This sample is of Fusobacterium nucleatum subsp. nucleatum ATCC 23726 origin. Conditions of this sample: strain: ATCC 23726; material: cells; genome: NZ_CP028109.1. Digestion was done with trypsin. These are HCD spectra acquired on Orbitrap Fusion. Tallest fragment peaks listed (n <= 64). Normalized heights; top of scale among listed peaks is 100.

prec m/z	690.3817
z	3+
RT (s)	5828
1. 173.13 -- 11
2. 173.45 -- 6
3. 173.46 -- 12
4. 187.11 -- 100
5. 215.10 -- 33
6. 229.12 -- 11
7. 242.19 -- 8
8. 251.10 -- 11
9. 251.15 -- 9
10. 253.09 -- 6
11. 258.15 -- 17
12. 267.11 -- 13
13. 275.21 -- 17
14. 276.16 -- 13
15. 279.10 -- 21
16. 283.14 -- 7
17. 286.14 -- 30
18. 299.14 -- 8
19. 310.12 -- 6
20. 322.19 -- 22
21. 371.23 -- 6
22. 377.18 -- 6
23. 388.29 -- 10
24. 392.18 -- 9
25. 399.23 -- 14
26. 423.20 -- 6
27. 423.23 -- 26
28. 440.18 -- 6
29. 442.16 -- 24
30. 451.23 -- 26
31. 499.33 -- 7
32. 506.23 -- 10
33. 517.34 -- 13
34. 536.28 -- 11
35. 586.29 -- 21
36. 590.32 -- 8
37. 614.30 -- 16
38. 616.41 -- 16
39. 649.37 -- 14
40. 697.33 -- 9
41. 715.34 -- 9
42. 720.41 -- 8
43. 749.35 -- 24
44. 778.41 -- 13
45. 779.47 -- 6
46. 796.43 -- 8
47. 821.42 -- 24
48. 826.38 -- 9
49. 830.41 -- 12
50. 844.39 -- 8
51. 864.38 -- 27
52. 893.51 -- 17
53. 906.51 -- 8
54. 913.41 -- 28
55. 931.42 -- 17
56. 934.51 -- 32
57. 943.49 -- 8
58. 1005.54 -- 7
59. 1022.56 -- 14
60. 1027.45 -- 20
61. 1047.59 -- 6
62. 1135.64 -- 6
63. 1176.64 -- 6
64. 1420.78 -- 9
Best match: DVALIHN[+0.9840]GIIENYVEIKK
Match confidence: 0.95
Formula: C94H153N23O29; Precursor mass error: +1.4 ppm; Explained intensity: 51%; Bonds covered: 13 of 17; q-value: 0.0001; Source protein: Glutamine--fructose-6-phosphate aminotransferase [isomerizing] (glmS, Q8RG65); Protein positions: 95-112
Explained peaks:
ion	m/z
y2	275.21
y3	388.29
y4	517.34
y5	616.41
y6	779.47
y7	893.51
y8	1022.56
y9	1135.64
y12	1420.78
b2	215.10
b3	286.14
b4	399.23
b6	649.37
b8	821.42
b9	934.51
b10	1047.59
b11	1176.64
y4-H2O	499.33
y8-NH3	1005.54
a2	187.11
a3	258.15
a4	371.23
a9	906.51
int. VE	229.12
int. IK	242.19
int. IH	251.15
int. HN[+0.9840]	253.09
int. HN[+0.9840]G	310.12
int. NYV	377.18
int. YVE	392.18
int. IHN[+0.9840]G	423.20
int. ENYV	506.23